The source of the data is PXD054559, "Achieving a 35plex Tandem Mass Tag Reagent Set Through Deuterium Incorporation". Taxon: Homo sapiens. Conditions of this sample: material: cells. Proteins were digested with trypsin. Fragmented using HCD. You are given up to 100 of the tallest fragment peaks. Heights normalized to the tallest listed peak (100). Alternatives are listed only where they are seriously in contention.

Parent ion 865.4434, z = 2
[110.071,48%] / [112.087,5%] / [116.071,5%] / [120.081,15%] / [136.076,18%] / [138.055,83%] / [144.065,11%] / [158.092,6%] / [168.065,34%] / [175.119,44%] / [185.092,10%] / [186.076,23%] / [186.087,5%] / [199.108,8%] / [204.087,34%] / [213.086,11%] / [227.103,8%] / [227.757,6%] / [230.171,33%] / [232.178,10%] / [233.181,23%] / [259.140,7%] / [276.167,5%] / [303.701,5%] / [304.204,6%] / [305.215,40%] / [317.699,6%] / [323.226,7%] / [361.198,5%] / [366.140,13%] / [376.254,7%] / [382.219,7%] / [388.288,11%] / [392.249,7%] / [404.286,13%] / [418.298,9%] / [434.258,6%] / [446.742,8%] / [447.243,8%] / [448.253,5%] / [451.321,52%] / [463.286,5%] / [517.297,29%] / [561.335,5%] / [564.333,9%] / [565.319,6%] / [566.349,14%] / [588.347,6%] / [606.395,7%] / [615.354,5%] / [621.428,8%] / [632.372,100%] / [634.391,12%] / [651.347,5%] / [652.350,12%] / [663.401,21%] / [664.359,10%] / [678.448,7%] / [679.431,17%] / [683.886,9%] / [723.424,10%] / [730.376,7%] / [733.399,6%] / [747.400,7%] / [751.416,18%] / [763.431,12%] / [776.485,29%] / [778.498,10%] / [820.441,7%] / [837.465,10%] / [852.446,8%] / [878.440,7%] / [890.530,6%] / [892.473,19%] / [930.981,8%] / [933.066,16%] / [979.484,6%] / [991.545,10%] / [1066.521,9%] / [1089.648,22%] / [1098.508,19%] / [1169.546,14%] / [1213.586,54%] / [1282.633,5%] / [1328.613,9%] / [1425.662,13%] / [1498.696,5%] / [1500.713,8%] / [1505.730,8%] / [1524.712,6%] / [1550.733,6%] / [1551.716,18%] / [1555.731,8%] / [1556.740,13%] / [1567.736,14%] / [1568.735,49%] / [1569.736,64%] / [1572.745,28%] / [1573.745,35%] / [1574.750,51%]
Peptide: (tmtpro)-PDFSTMDALTATR (prob. 99%)
Chemical formula: C68[13C]7H121N17[15N]2O25S
Precursor error: +2.6 ppm
Explained intensity: 26%
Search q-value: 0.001
Protein's organism: Homo sapiens
Order taken from the database: T10-A11
Peaks accounted for:
175.119: y1 +R
276.167: y2 +T
448.253: y4 +TA
561.335: y5 +L
632.372: y6 +A
747.400: y7 +D
878.440: y8 +M
979.484: y9 +T
1066.521: y10 +S
1213.586: y11 +F
1328.613: y12 +D
517.297: b2 +(tmtpro)-PD
664.359: b3 +F
852.446: b5 +ST
1098.508: b7 +MD
1169.546: b8 +A
1282.633: b9 +L
158.092: y1-NH3
259.140: y2-NH3
730.376: y7-NH3
112.087: R-NH3 immonium
120.081: F immonium
305.215: tag ion